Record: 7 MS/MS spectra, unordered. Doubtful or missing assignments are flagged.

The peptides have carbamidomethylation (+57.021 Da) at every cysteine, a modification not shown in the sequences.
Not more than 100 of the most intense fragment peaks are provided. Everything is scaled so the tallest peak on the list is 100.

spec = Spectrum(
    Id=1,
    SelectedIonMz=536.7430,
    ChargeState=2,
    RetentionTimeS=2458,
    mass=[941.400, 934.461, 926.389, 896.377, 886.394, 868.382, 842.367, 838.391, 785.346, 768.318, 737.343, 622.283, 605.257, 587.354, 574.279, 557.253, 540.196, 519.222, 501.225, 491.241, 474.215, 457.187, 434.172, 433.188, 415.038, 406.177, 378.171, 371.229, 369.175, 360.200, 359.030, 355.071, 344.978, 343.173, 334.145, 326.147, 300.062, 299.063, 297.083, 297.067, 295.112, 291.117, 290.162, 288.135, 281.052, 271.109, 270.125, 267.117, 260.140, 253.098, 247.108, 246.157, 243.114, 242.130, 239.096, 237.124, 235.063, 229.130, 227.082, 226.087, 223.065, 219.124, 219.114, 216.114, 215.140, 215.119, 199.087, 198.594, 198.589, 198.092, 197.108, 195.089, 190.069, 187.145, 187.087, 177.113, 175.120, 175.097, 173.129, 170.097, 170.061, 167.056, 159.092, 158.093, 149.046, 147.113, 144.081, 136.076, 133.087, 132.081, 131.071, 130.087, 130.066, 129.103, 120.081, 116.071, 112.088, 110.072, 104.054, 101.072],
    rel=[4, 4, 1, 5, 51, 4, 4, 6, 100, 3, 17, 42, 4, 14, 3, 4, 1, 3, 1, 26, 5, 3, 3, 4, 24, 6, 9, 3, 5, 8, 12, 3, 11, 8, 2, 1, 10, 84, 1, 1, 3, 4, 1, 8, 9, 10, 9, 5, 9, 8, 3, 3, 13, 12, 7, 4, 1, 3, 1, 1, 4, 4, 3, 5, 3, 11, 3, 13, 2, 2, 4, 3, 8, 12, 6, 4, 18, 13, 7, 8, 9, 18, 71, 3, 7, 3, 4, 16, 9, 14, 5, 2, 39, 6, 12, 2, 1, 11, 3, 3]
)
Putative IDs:
- WTYMMNAR [0.99]
PTMs: none
Calculated mass: 1071.4630 Da
Precursor neutral mass: 1071.471 Da
What each peak is:
immonium M: 104.054
immonium R-NH3: 112.088
immonium Y: 136.076
y1-NH3: 158.093
immonium W: 159.092
y1: 175.120
y2-NH3: 229.130
y2: 246.157
a2: 260.140
int. YM-CO: 267.117
b2-H2O: 270.125
b2: 288.135
int. YM: 295.112
y3-NH3: 343.173
y3: 360.200
b3-H2O: 433.188
y4-NH3: 474.215
y4: 491.241
int. YMMN: 540.196
y5-NH3: 605.257
y5: 622.283
y6-NH3: 768.318
y6: 785.346
y7-H2O: 868.382
y7: 886.394

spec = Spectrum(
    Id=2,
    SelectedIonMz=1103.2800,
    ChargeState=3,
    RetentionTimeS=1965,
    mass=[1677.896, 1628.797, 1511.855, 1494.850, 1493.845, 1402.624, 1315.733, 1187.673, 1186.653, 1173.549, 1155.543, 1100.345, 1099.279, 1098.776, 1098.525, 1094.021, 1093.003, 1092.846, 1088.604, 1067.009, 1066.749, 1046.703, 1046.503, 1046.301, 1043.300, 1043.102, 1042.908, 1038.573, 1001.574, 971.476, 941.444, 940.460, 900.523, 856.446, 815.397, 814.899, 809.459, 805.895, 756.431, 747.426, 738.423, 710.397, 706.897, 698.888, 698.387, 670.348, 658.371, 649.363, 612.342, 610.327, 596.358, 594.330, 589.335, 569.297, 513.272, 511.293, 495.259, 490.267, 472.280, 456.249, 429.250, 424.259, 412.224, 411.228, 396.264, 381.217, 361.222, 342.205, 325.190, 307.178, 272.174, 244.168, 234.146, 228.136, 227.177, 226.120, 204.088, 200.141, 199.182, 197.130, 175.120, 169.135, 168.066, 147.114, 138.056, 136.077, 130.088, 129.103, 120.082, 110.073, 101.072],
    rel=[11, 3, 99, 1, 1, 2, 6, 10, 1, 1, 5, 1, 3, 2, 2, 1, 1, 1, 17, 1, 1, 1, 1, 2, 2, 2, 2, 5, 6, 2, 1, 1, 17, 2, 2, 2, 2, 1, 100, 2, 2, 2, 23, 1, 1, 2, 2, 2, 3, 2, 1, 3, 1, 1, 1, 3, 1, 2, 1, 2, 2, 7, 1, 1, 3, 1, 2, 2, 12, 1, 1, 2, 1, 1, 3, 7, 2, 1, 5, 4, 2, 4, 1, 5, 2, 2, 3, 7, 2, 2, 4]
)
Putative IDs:
- [Carbamyl]-YKFQNALLVRYTKKVPQVSTPTLVEVSR [0.90]
PTMs: carbamylation on the N-terminus
Calculated mass: 3306.8452 Da
Precursor neutral mass: 3306.818 Da
What each peak is:
immonium Q: 101.072
immonium F: 120.082
immonium Y: 136.077
int. VP-CO: 169.135
y1: 175.120
int. VP: 197.130
int. LL-CO: 199.182
int. QV-CO: 200.141
int. PQ: 226.120
int. LL: 227.177
int. QV: 228.136
a2: 307.178
int. VPQ: 325.190
int. LVE: 342.205
y3: 361.222
int. PQVS: 412.224
int. VPQV: 424.259
y4: 490.267
int. PQVST: 513.272
y5: 589.335
int. PQVSTP: 610.327
y12-H2O(2+): 649.363
y12(2+): 658.371
y13-NH3(2+): 698.387
y13-NH3(2+)+i: 698.888
y13(2+): 706.897
y14-H2O(2+): 747.426
y14(2+): 756.431
y8: 900.523
y9: 1001.574
y10: 1088.604
y11: 1187.673
y12: 1315.733
y14-H2O: 1493.845
y14-H2O+i: 1494.850
y14: 1511.855

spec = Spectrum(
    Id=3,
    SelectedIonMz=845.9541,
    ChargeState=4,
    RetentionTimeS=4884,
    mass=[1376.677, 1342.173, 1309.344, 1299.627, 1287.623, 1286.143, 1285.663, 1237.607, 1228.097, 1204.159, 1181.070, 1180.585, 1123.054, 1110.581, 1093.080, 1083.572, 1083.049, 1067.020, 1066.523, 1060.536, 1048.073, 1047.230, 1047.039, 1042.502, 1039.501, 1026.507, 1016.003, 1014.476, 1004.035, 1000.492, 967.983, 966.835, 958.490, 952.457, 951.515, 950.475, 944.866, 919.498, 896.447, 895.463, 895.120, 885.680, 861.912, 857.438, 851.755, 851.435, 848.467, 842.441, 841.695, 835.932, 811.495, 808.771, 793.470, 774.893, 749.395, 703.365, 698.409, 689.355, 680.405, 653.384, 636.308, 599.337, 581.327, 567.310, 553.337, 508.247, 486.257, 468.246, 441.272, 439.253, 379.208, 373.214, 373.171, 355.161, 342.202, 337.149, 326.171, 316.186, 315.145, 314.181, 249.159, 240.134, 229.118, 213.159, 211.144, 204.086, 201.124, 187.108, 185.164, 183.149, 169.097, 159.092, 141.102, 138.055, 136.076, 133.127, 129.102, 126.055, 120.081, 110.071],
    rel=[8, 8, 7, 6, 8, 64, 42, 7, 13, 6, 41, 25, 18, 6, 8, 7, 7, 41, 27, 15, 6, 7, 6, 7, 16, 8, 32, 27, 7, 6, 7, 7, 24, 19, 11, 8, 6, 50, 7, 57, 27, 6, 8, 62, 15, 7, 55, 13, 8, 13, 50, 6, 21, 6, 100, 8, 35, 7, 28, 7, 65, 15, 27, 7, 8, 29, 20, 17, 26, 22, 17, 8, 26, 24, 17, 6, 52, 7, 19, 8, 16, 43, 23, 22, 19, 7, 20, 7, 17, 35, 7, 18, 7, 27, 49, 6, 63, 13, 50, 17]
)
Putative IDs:
- EKDILVLPLDLTDTGSHEAATKAVLQ[Deamidated]EFGRI [0.90]
PTMs: deamidation on Q26
Calculated mass: 3379.7875 Da
Precursor neutral mass: 3379.787 Da
What each peak is:
immonium H: 110.071
immonium F: 120.081
b2-H2O: 240.134
int. PLD: 326.171
int. DIL: 342.202
b3-H2O: 355.161
b3: 373.171
int. LPLD: 439.253
int. DILV: 441.272
b4-H2O: 468.246
b4: 486.257
y10(2+): 581.327
b5: 599.337
b6-H2O: 680.405
b6: 698.409
b7-H2O: 793.470
b7: 811.495
y15(2+): 835.932
parent-NH3(4+): 841.695
y24(3+): 857.438
y25(3+): 895.120
y18(2+): 958.490
y19(2+): 1016.003
y20(2+): 1066.523
y20(2+)+i: 1067.020
b21(2+): 1110.581
y22(2+): 1180.585
y24(2+): 1285.663

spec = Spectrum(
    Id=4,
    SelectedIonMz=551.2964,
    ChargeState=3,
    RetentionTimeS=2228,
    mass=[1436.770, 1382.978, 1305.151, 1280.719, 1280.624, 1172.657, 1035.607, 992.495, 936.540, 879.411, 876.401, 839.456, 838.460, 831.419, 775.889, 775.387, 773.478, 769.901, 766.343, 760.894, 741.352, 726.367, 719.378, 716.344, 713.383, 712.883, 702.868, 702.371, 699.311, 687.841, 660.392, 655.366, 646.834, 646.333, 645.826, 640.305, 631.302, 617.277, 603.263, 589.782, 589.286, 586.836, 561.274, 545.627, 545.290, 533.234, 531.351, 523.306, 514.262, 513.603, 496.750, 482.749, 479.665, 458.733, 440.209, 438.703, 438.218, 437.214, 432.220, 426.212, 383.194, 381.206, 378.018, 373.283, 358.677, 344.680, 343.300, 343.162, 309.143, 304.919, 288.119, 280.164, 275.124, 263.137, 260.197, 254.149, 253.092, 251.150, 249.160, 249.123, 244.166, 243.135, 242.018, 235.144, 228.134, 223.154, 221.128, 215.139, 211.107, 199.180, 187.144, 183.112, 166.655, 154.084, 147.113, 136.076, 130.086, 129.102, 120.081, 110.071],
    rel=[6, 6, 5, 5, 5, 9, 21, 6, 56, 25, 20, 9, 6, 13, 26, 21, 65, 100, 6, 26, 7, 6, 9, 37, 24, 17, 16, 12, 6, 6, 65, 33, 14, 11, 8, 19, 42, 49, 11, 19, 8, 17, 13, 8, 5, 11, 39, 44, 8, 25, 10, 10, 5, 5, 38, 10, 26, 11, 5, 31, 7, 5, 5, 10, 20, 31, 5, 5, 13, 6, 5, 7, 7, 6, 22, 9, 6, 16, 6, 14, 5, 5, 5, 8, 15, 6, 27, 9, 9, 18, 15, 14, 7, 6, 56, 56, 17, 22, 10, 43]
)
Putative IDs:
- LNDHHVYLEGTLLK [0.99]
PTMs: none
Calculated mass: 1650.8730 Da
Precursor neutral mass: 1650.867 Da
What each peak is:
immonium H: 110.071
y1-H2O: 129.102
y1-NH3: 130.086
immonium Y: 136.076
y1: 147.113
y3(2+): 187.144
b2-NH3: 211.107
int. TL: 215.139
b2: 228.134
int. VY-CO: 235.144
int. LE: 243.135
int. DH: 253.092
y2: 260.197
int. VY: 263.137
int. HH: 275.124
int. EGT: 288.119
b5(2+): 309.143
b3: 343.162
b6(2+): 358.677
y3: 373.283
b7(2+): 440.209
b8(2+): 496.750
y13(3+): 513.603
y5: 531.351
parent-H2O(3+): 545.290
parent-NH3(3+): 545.627
b9(2+): 561.274
y10(2+): 586.836
a5: 589.286
b10(2+): 589.782
b5: 617.277
b11-H2O(2+): 631.302
b11(2+): 640.305
y11(2+): 655.366
y6: 660.392
b12-H2O(2+): 687.841
y12(2+): 712.883
y12(2+)+i: 713.383
b6: 716.344
y13-H2O(2+): 760.894
y13(2+): 769.901
y7: 773.478
b7: 879.411
y8: 936.540
b8: 992.495
y9: 1035.607
y10: 1172.657

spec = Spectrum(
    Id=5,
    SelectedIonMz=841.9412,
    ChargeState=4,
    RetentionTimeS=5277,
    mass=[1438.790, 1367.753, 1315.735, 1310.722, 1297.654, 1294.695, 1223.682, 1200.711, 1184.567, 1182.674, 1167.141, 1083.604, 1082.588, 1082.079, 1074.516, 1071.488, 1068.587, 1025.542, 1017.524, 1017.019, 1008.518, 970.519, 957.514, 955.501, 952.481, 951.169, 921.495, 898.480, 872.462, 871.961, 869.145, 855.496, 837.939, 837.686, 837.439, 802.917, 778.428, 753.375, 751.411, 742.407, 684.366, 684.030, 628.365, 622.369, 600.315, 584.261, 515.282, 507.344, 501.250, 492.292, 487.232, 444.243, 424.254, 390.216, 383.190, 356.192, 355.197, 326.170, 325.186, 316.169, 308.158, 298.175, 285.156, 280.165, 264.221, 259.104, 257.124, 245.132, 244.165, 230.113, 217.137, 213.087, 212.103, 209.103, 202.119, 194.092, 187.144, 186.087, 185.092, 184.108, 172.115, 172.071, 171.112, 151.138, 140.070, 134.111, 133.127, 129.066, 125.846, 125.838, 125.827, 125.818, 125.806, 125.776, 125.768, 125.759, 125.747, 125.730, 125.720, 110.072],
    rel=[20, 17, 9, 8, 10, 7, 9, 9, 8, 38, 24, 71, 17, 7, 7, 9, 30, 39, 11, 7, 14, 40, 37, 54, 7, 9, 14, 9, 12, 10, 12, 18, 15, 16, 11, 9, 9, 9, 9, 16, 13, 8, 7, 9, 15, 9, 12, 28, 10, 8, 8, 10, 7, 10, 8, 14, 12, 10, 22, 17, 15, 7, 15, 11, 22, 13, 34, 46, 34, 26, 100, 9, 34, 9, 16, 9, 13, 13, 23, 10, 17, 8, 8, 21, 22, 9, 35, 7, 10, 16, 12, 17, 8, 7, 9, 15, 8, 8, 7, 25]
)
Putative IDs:
- VNERNARAAVAGEDGRM[Oxidation]IAGQVLDINLAAEPK [0.90]
PTMs: oxidation on M17
Calculated mass: 3363.7317 Da
Precursor neutral mass: 3363.736 Da
What each peak is:
y2: 244.165
y3-H2O: 355.197
y4: 444.243
y5: 515.282
y6: 628.365
y7: 742.407
parent-NH3(4+): 837.686
parent-NH3(4+)+i: 837.939
y8: 855.496
y9: 970.519
y10: 1083.604
y11: 1182.674
y12: 1310.722
y13: 1367.753
y14: 1438.790

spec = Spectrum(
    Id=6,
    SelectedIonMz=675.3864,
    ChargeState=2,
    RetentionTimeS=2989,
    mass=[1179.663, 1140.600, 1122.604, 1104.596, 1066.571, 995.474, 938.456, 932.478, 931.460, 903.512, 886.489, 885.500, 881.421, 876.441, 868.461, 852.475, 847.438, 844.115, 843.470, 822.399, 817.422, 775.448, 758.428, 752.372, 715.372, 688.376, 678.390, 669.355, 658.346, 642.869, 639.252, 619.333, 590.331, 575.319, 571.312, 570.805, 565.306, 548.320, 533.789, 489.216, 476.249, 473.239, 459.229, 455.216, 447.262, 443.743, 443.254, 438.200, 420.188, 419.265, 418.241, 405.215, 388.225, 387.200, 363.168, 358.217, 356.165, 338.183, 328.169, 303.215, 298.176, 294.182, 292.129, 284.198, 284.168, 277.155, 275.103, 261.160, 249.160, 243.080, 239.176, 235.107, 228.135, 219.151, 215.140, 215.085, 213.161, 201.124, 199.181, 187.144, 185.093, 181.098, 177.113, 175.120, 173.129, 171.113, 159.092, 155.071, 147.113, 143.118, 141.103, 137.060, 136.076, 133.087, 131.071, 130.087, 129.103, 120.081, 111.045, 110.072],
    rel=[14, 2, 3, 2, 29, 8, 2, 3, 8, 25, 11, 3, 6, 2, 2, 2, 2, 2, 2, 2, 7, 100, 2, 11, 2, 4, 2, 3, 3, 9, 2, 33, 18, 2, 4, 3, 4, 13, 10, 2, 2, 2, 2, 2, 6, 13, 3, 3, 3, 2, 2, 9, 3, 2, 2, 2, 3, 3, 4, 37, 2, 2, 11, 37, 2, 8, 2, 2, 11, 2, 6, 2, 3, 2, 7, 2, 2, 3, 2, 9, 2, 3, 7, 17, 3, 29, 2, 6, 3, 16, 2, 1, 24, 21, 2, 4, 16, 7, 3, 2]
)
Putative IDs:
- AVLYQPLFDKR [0.99]
PTMs: none
Calculated mass: 1348.7503 Da
Precursor neutral mass: 1348.758 Da
What each peak is:
immonium F: 120.081
immonium Y: 136.076
a2: 143.118
b2: 171.113
y1: 175.120
int. VL: 213.161
int. LY-CO: 249.160
int. LF: 261.160
int. LY: 277.155
b3: 284.198
int. YQ: 292.129
y2: 303.215
int. PLF: 358.217
y6(2+): 388.225
int. LYQ: 405.215
y3: 418.241
a4: 419.265
y7-H2O(2+): 443.254
y7-NH3(2+): 443.743
b4: 447.262
int. PLFD: 473.239
y8(2+): 533.789
y4: 565.306
b5: 575.319
y9(2+): 590.331
y5: 678.390
y6-NH3: 758.428
y6: 775.448
y7-H2O: 885.500
y7-NH3: 886.489
y7: 903.512
y8: 1066.571
y9: 1179.663

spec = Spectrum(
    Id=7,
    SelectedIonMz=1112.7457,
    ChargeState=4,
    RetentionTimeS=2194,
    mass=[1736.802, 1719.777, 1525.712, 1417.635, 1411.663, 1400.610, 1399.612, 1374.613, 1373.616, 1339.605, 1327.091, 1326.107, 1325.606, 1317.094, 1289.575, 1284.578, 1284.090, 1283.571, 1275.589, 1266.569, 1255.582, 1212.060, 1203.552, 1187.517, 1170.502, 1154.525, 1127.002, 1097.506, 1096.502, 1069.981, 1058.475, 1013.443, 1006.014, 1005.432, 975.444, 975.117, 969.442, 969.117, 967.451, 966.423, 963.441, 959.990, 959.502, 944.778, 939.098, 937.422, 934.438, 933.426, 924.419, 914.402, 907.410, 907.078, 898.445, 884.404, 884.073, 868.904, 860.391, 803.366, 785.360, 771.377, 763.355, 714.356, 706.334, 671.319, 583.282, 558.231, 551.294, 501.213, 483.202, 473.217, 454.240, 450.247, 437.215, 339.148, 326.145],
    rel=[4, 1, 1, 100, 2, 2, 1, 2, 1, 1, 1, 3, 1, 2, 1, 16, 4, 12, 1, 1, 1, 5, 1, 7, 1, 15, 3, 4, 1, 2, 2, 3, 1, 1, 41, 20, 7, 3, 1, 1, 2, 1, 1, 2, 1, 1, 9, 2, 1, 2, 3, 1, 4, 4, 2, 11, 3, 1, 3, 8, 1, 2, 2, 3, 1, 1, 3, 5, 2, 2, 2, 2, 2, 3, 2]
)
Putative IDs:
- GCAPGSKKDSSLCKLCMGSGLNLCEPNNKEGYYGYTGAFR at M+1 [0.65]
- GCAPGSKKDSSLCKLCMGSGLN[Deamidated]LCEPNNKEGYYGYTGAFR [0.25]
Precursor neutral mass: 4446.954 Da (M+1 peak)
What each peak is, taking the likeliest candidate:
int. PNN: 326.145
y4: 450.247
int. PNNK: 454.240
y5: 551.294
int. PNNKE: 583.282
y12(2+): 706.334
y6: 714.356
y13(2+): 763.355
y7: 771.377
y15-NH3(2+): 860.391
y15(2+): 868.904
b9-NH3: 884.404
y16-H2O(2+): 924.419
y16(2+): 933.426
y8: 934.438
b18(2+): 969.442
y17(2+): 1013.443
y18(2+): 1069.981
y9: 1097.506
y19(2+): 1127.002
y10: 1154.525
y21-NH3(2+): 1203.552
y21(2+): 1212.060
y22(2+): 1255.582
y11: 1283.571
y23(2+): 1284.090
y11+i: 1284.578
y12: 1411.663
y13: 1525.712
y15-NH3: 1719.777
y15: 1736.802

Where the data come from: This sample is of Homo sapiens origin. The fragments were produced by HCD.